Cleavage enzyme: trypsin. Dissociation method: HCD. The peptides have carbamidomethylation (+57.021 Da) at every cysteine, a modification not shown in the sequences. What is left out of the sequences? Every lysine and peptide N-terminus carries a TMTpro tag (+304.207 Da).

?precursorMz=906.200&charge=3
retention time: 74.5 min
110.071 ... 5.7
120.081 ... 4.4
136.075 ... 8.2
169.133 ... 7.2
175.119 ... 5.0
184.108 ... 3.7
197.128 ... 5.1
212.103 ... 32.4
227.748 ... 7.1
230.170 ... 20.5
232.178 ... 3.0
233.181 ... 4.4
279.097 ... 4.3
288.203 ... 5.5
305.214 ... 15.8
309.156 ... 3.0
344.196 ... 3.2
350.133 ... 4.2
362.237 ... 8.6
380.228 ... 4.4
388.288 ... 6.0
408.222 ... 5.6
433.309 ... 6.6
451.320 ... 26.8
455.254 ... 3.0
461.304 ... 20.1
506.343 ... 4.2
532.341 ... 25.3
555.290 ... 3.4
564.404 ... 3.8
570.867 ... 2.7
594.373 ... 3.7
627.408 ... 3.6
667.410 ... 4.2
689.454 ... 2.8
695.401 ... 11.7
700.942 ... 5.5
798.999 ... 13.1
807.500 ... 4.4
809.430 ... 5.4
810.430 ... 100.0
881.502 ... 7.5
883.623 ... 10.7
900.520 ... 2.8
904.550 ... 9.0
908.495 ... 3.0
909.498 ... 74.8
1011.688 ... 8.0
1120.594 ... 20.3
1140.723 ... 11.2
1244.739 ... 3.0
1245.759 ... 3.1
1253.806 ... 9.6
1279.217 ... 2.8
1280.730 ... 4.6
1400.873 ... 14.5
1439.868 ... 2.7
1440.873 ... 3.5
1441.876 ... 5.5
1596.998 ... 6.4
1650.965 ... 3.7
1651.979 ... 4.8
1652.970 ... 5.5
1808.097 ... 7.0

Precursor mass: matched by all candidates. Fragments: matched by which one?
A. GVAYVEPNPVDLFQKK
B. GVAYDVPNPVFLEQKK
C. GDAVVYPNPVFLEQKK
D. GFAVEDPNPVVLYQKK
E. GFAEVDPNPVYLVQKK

Chosen: B (GVAYDVPNPVFLEQKK). Matched b and y ions by option: 8 for A, 21 for B, 17 for C, 5 for D and 5 for E.

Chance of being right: 0.99
Peaks accounted for: 120.081 is imm(F), 136.075 is imm(Y), 169.133 is internal-VP-CO, 184.108 is internal-PN-CO, 197.128 is internal-VP, 212.103 is internal-PN, 279.097 is internal-YD, 305.214 is intact tag, 309.156 is internal-PNP, 344.196 is internal-PVF, 350.133 is internal-AYD, 362.237 is b1, 408.222 is internal-VPNP, 433.309 is a2, 451.320 is y1, 461.304 is b2, 506.343 is y3(2+), 532.341 is b3, 555.290 is internal-PNPVF, 570.867 is y4(2+), 627.408 is y5(2+), 667.410 is a4, 695.401 is b4, 700.942 is y6(2+), 798.999 is y8(2+), 810.430 is b5, 881.502 is a6, 883.623 is y2, 900.520 is prec-NH3(3+), 904.550 is y10(2+), 909.498 is b6, 1011.688 is y3, 1120.594 is b8, 1140.723 is y4, 1253.806 is y5, 1400.873 is y6, 1596.998 is y8, 1808.097 is y10